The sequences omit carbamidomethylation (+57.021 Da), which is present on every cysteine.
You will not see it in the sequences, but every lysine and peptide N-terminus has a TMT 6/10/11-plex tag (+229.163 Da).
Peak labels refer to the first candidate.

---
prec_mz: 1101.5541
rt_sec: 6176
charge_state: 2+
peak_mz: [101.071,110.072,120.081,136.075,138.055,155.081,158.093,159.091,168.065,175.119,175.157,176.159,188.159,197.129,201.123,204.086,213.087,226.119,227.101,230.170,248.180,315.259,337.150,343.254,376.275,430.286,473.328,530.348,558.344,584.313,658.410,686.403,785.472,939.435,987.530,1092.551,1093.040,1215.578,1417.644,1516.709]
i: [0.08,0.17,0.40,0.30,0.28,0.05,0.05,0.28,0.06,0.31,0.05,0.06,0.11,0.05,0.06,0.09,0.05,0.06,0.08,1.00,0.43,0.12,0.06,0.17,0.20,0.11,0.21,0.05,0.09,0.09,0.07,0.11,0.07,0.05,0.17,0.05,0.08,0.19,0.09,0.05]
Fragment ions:
230.17 whole tag
120.08 immonium F
175.12 y1
136.08 immonium Y
159.09 immonium W
1215.58 y9
343.25 b1
987.53 b7
315.26 a1
430.29 b2
686.40 b4
558.34 b3
1417.64 y11
101.07 immonium Q
1093.04 precursor-NH3^2
785.47 b5
658.41 a4
201.12 int(LS)
530.35 a3
1092.55 precursor-H2O^2
158.09 y1-NH3
939.44 y7
1516.71 y12
Best match: LSQQVSDYLSTFNWER
Posterior probability: 0.99
Calculated monoisotopic mass: 2201.0956 Da | Precursor mass error: -0.9 ppm | Matched intensity: 66% | Bonds covered: 8 of 15 | Taxon: Bos taurus

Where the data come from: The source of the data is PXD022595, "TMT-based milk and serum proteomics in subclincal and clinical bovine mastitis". This sample is of Bos taurus origin. Sample details: material: serum. The protease used was trypsin. MS/MS acquired on Q Exactive.